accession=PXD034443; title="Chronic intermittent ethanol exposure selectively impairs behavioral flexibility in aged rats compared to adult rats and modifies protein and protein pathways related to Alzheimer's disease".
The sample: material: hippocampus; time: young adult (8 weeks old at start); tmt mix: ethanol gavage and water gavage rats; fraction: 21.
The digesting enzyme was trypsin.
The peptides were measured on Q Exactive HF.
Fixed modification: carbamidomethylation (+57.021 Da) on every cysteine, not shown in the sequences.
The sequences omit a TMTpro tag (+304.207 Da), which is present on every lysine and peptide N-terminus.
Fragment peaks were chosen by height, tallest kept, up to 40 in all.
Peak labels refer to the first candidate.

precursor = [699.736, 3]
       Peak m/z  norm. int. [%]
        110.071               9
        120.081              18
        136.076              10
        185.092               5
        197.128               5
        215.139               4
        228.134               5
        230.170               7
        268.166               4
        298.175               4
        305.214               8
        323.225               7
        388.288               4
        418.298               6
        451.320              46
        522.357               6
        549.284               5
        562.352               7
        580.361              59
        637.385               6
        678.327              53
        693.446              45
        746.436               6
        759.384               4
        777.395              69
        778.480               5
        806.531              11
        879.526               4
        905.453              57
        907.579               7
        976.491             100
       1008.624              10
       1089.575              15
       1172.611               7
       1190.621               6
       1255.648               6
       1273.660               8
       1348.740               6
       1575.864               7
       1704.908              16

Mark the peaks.
internal IT-H2O (197.13), internal IT (215.14), internal VQ (228.13), tag ion (305.21), y1 (451.32), b2 (549.28), y2-H2O (562.35), y2 (580.36), b3 (678.33), y3 (693.45), b4-H2O (759.38), b4 (777.40), y4 (806.53), b5 (905.45), y5 (907.58), b6 (976.49), y6 (1008.62), b7 (1089.58), b8-H2O (1172.61), b8 (1190.62), b9-H2O (1273.66)

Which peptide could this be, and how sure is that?
EDEVQAITTLIEK
Probability correct: 99%

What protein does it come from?
Coiled-coil domain-containing protein 43 (Ccdc43, Q5BK07), residues 95 to 107.

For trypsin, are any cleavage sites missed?
None were missed.

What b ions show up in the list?
b2, b3, b4, b5, b6, b7 and b8.

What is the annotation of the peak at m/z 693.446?
mz=693.446; ion=y3; description=the last 3 residues (IEK), charge 1+